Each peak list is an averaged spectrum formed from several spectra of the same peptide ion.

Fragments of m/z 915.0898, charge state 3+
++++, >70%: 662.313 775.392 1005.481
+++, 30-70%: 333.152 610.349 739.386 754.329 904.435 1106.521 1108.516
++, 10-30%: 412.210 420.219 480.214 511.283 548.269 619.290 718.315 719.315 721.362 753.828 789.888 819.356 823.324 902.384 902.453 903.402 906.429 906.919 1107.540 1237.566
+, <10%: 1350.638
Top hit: GGPLSVVEYSEMDAAMTTEINQSTGR (prob. 0.99)
Modified residues: none; Bonds covered: 13 of 25; Stretches of unproven order: G1-S5, S10-A15, S23-R26
Ions assigned: b5 412.210; y4 420.219; b6 511.283; y5 548.269; b7 610.349; y11^2+ 619.290; y6 662.313; b8-H2O 721.362; b8 739.386; y7 775.392; b9 902.453; y8 904.435; y9 1005.481; y10 1106.521; y10 isotope 1107.540; y11 1237.566

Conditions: In terms of species, the sample is from Zea mays. Ion dissociation was performed by CID.